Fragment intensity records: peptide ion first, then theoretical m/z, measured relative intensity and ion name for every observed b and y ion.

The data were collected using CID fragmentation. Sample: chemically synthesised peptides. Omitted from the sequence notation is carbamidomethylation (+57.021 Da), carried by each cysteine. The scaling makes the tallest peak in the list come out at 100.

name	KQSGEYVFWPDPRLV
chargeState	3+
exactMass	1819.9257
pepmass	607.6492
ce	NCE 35
#peak_mz | Abund | ion
696.404 | 100 | y6
563.272 | 74 | b9 2+
348.706 | 52 | y6 2+
484.324 | 26 | y4
441.745 | 23 | y7 2+
939.457 | 22 | b8
1125.536 | 16 | b9
792.389 | 13 | b7
515.279 | 10 | y8 2+
882.483 | 9 | y7
470.232 | 9 | b8 2+
669.312 | 5 | b11 2+
599.351 | 4 | y5
852.431 | 3 | b14 2+
530.257 | 3 | b5
396.698 | 3 | b7 2+
693.320 | 2 | b6
1029.552 | 2 | y8
846.923 | 1 | y14 2+
231.170 | 1 | y2
646.345 | 1 | y10 2+
795.889 | 1 | b13 2+
387.271 | 1 | y3
201.111 | 1 | b4 2+
401.214 | 1 | b4
739.377 | 1 | y12 2+
717.838 | 1 | b12 2+
710.867 | 1 | y11 2+
300.179 | 1 | y5 2+
242.666 | 1 | y4 2+
347.164 | 1 | b6 2+
344.193 | 1 | b3
1128.620 | 1 | y9
257.161 | 1 | b2
194.139 | 1 | y3 2+
1337.616 | 1 | b11
1477.747 | 1 | y12

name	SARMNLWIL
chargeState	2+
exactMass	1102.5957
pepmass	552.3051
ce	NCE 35
#peak_mz | Abund | ion
486.758 | 100 | b8 2+
859.424 | 30 | b7
473.271 | 23 | y7 2+
430.216 | 16 | b7 2+
673.345 | 10 | b6
245.186 | 8 | y2
972.508 | 5 | b8
431.265 | 5 | y3
560.261 | 1 | b5
315.178 | 1 | b3
789.433 | 1 | y6
658.392 | 1 | y5
446.218 | 1 | b4
945.534 | 1 | y7
159.076 | 1 | b2
337.176 | 1 | b6 2+
1016.571 | 1 | y8

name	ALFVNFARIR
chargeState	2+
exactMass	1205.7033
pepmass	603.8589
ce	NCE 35
#peak_mz | Abund | ion
511.798 | 100 | y8 2+
1032.599 | 88 | b9
332.197 | 69 | b3
919.515 | 65 | b8
776.453 | 54 | y6
438.264 | 34 | y7 2+
288.203 | 29 | y2
568.340 | 28 | y9 2+
875.521 | 24 | y7
662.410 | 22 | y5
515.341 | 20 | y4
175.119 | 18 | y1
185.128 | 16 | b2
388.730 | 15 | y6 2+
1022.589 | 12 | y8
431.265 | 10 | b4
444.304 | 9 | y3
516.803 | 7 | b9 2+
692.377 | 7 | b6
460.261 | 6 | b8 2+
545.308 | 6 | b5
763.414 | 3 | b7
1135.673 | 1 | y9

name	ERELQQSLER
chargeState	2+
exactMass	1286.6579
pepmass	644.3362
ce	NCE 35
#peak_mz | Abund | ion
1113.553 | 100 | b9
579.815 | 75 | y9 2+
417.246 | 31 | y3
873.479 | 20 | y7
632.336 | 17 | y5
1002.521 | 17 | y8
984.511 | 14 | b8
784.395 | 13 | b6
504.278 | 13 | y4
286.151 | 12 | b2
392.701 | 11 | b6 2+
415.194 | 11 | b3
528.278 | 9 | b4
557.280 | 9 | b9 2+
437.243 | 8 | y7 2+
760.395 | 8 | y6
304.162 | 7 | y2
501.764 | 5 | y8 2+
871.427 | 4 | b7
656.336 | 3 | b5
436.217 | 2 | b7 2+
328.672 | 2 | b5 2+

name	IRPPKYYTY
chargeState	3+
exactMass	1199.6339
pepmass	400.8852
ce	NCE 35
#peak_mz | Abund | ion
510.287 | 100 | b8 2+
182.081 | 48 | y1
270.192 | 13 | b2
378.232 | 10 | b6 2+
459.763 | 9 | b7 2+
369.179 | 6 | y5 2+
466.232 | 4 | y7 2+
544.282 | 4 | y8 2+
283.129 | 4 | y2
296.700 | 4 | b5 2+
367.245 | 2 | b3
446.192 | 1 | y3
592.393 | 1 | b5
609.255 | 1 | y4
464.298 | 1 | b4
184.126 | 1 | b3 2+
755.456 | 1 | b6
737.350 | 1 | y5
417.705 | 1 | y6 2+
1019.567 | 1 | b8

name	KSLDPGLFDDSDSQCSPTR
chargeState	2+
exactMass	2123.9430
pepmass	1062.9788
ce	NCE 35
#peak_mz | Abund | ion
1681.712 | 100 | y15
444.245 | 35 | b4
835.373 | 23 | y7
841.360 | 21 | y15 2+
1152.459 | 19 | y10
1037.432 | 19 | y9
1414.554 | 14 | y12
1290.585 | 12 | b12
1267.486 | 10 | y11
973.499 | 10 | b9
1088.526 | 8 | b10
998.931 | 5 | y18 2+
711.404 | 4 | b7
858.472 | 3 | b8
955.415 | 2 | y17 2+
898.873 | 2 | y16 2+
1527.638 | 2 | y13
620.282 | 2 | y5
460.251 | 2 | y4
950.400 | 2 | y8
1796.739 | 2 | y16
373.219 | 2 | y3
1584.659 | 1 | y14
1505.675 | 1 | b14
748.341 | 1 | y6
1665.706 | 1 | b15
1377.617 | 1 | b13
925.399 | 1 | b17 2+
329.218 | 1 | b3
1752.738 | 1 | b16
1950.839 | 1 | b18
1909.823 | 1 | y17
833.357 | 1 | b15 2+
1175.558 | 1 | b11
598.320 | 1 | b6
689.312 | 1 | b13 2+
487.253 | 1 | b9 2+
634.246 | 1 | y11 2+
544.767 | 1 | b10 2+
753.341 | 1 | b14 2+
541.298 | 1 | b5

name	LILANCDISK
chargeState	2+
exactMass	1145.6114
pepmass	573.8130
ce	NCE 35
#peak_mz | Abund | ion
920.451 | 100 | y8
807.367 | 43 | y7
460.729 | 37 | y8 2+
736.329 | 33 | y6
227.175 | 31 | b2
340.259 | 13 | b3
517.271 | 9 | y9 2+
622.286 | 8 | y5
411.297 | 8 | b4
234.145 | 6 | y2
462.256 | 6 | y4
1000.513 | 5 | b9
525.340 | 4 | b5
913.481 | 4 | b8
347.229 | 4 | y3
685.370 | 3 | b6
800.397 | 3 | b7
1033.535 | 2 | y9
368.668 | 1 | y6 2+
404.187 | 1 | y7 2+

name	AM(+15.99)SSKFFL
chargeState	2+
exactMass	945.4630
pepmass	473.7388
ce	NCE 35
#peak_mz | Abund | ion
728.398 | 100 | y6
815.376 | 50 | b7
408.191 | 32 | b7 2+
219.080 | 25 | b2
668.307 | 18 | b6
641.366 | 14 | y5
279.170 | 14 | y2
438.220 | 13 | y7 2+
306.112 | 6 | b3
521.239 | 5 | b5
554.334 | 4 | y4
426.239 | 4 | y3
393.144 | 3 | b4
334.657 | 1 | b6 2+
321.186 | 1 | y5 2+
875.433 | 1 | y7
261.123 | 1 | b5 2+
364.703 | 1 | y6 2+

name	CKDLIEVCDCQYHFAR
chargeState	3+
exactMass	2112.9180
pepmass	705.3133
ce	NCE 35
#peak_mz | Abund | ion
913.403 | 100 | y14 2+
742.806 | 86 | y11 2+
630.328 | 83 | b5
678.285 | 68 | y10 2+
693.347 | 66 | y5
799.348 | 58 | y12 2+
491.222 | 40 | y7 2+
855.890 | 38 | y13 2+
628.750 | 35 | y9 2+
530.283 | 29 | y4
404.160 | 27 | b3
393.224 | 27 | y3
858.439 | 17 | b7
759.371 | 16 | b6
1133.497 | 15 | b9
1096.463 | 15 | y8
517.244 | 14 | b4
981.436 | 14 | y7
548.735 | 13 | y8 2+
1256.494 | 12 | y9
821.405 | 12 | y6
861.358 | 11 | b13 2+
647.267 | 11 | b10 2+
977.451 | 10 | y15 2+
289.133 | 10 | b2
246.156 | 8 | y2
567.252 | 7 | b9 2+
380.189 | 6 | b6 2+
970.410 | 6 | b15 2+
347.177 | 5 | y5 2+
934.892 | 5 | b14 2+
1018.470 | 4 | b8
411.206 | 4 | y6 2+
265.645 | 4 | y4 2+
259.126 | 3 | b4 2+
711.297 | 2 | b11 2+
1355.562 | 2 | y10
1584.649 | 1 | b12
1293.527 | 1 | b10
1421.586 | 1 | b11
1597.689 | 1 | y12
1484.604 | 1 | y11

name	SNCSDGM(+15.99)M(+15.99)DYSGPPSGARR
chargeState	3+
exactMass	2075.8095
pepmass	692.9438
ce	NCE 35
#peak_mz | Abund | ion
938.375 | 100 | y17 2+
858.359 | 93 | y16 2+
814.843 | 42 | y15 2+
757.330 | 40 | y14 2+
524.270 | 18 | y10 2+
564.172 | 12 | b5
655.301 | 10 | y12 2+
399.222 | 8 | y8 2+
621.193 | 8 | b6
362.113 | 7 | b3
581.784 | 7 | y11 2+
442.738 | 6 | y9 2+
884.470 | 6 | y9
370.712 | 5 | y7 2+
546.311 | 4 | y5
1047.533 | 3 | y10
202.082 | 2 | b2
728.819 | 2 | y13 2+
459.279 | 2 | y4
643.363 | 2 | y6
951.856 | 2 | b18 2+
1030.291 | 2 | b9
768.229 | 2 | b7
273.659 | 1 | y5 2+
402.257 | 1 | y3
740.416 | 1 | y7
449.145 | 1 | b4
230.143 | 1 | y4 2+
915.264 | 1 | b8
1280.386 | 1 | b11
995.396 | 1 | y18 2+
322.185 | 1 | y6 2+
1193.354 | 1 | b10
331.220 | 1 | y2
1618.545 | 1 | b15
1162.560 | 1 | y11
1337.408 | 1 | b12

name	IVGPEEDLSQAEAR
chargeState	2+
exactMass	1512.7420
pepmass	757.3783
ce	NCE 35
#peak_mz | Abund | ion
651.302 | 100 | y12 2+
622.791 | 30 | y11 2+
661.326 | 23 | y6
1301.597 | 21 | y12
889.437 | 17 | y8
700.836 | 16 | y13 2+
1018.480 | 11 | y9
774.410 | 11 | y7
574.265 | 8 | y10 2+
574.294 | 8 | y5
446.236 | 8 | y4
740.346 | 5 | b7
375.199 | 5 | y3
853.430 | 5 | b8
1268.600 | 4 | b12
1244.575 | 4 | y11
246.156 | 4 | y2
1068.521 | 3 | b10
625.319 | 3 | b6
1147.523 | 2 | y10
1139.558 | 2 | b11
496.277 | 1 | b5
1339.638 | 1 | b13
940.462 | 1 | b9
270.181 | 1 | b3
445.222 | 1 | y8 2+
1400.665 | 1 | y13
367.234 | 1 | b4
213.160 | 1 | b2
509.744 | 1 | y9 2+

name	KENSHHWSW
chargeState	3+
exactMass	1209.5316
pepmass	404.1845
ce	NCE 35
#peak_mz | Abund | ion
503.728 | 100 | b8 2+
205.097 | 26 | y1
460.212 | 14 | b7 2+
541.726 | 9 | y8 2+
367.172 | 8 | b6 2+
292.129 | 7 | y2
308.137 | 6 | y4 2+
478.208 | 4 | y3
372.188 | 1 | b3
596.279 | 1 | b5
477.204 | 1 | y7 2+
376.667 | 1 | y5 2+
733.338 | 1 | b6
298.643 | 1 | b5 2+
615.267 | 1 | y4
420.183 | 1 | y6 2+
459.220 | 1 | b4
258.145 | 1 | b2
230.114 | 1 | b4 2+
752.326 | 1 | y5
839.358 | 1 | y6

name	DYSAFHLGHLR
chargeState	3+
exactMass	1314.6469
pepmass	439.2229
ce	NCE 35
#peak_mz | Abund | ion
519.286 | 100 | y9 2+
475.770 | 13 | y8 2+
288.203 | 12 | y2
279.098 | 9 | b2
600.817 | 8 | y10 2+
366.717 | 5 | y6 2+
482.283 | 4 | y4
595.367 | 4 | y5
366.130 | 2 | b3
425.262 | 2 | y3
298.187 | 2 | y5 2+
514.733 | 1 | b9 2+
440.251 | 1 | y7 2+
732.426 | 1 | y6
175.119 | 1 | y1
213.135 | 1 | y3 2+
241.645 | 1 | y4 2+
446.203 | 1 | b8 2+
584.235 | 1 | b5
721.294 | 1 | b6
571.275 | 1 | b10 2+
437.167 | 1 | b4
879.495 | 1 | y7
834.378 | 1 | b7
1028.458 | 1 | b9

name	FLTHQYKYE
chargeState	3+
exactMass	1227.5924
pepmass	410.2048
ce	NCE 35
#peak_mz | Abund | ion
484.727 | 100 | y7 2+
541.269 | 17 | y8 2+
541.277 | 17 | b8 2+
261.160 | 7 | b2
365.674 | 3 | y5 2+
730.341 | 3 | y5
434.203 | 2 | y6 2+
602.282 | 2 | y4
499.266 | 1 | b4
311.124 | 1 | y2
314.166 | 1 | b5 2+
250.137 | 1 | b4 2+
439.219 | 1 | y3
148.060 | 1 | y1
362.207 | 1 | b3
459.745 | 1 | b7 2+
395.698 | 1 | b6 2+
867.400 | 1 | y6
627.325 | 1 | b5
790.388 | 1 | b6
918.483 | 1 | b7
220.113 | 1 | y3 2+